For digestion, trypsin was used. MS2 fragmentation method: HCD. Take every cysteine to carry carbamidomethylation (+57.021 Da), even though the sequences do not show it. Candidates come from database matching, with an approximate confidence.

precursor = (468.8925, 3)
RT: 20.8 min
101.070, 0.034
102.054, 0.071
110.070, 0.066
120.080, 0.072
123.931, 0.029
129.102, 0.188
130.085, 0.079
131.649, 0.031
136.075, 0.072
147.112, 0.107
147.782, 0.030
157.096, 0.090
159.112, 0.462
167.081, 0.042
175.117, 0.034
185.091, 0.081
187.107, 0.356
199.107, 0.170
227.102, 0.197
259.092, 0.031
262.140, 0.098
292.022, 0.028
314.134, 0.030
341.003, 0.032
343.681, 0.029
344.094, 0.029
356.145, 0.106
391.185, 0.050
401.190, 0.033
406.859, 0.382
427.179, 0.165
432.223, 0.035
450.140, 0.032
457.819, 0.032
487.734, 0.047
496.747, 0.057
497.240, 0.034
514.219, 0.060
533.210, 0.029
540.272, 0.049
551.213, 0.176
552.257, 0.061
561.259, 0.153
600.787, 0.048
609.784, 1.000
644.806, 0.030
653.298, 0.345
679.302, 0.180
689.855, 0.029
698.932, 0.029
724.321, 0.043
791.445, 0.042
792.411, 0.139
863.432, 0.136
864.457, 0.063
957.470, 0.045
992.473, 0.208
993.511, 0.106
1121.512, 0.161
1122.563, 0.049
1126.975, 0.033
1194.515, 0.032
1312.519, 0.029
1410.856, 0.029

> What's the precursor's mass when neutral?
In daltons, 1403.656, from (m/z − 1.00728) × 3.

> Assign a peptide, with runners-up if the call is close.
VSPEEAIKCEDK (prob. 0.99)

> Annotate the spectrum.
Imm-E = 102.05; y1-H2O = 129.10; y1-NH3 = 130.09; y1 = 147.11; int(SP-CO) = 157.10; a2 = 159.11; int(SP-H2O) = 167.08; int(SP) = 185.09; b2 = 187.11; int(PE-CO) = 199.11; int(PE) = 227.10; int(EE) = 259.09; y2 = 262.14; int(SPE) = 314.13; int(PEE) = 356.15; y3 = 391.19; y10^3 = 406.86; int(PEEA) = 427.18; y7^2 = 432.22; y8-H2O^2 = 487.73; y8^2 = 496.75; y4-H2O = 533.21; y4 = 551.21; y9-H2O^2 = 552.26; y9^2 = 561.26; y10-H2O^2 = 600.79; y10^2 = 609.78; y11^2 = 653.30; y5 = 679.30; y7 = 863.43; y8 = 992.47; y9 = 1121.51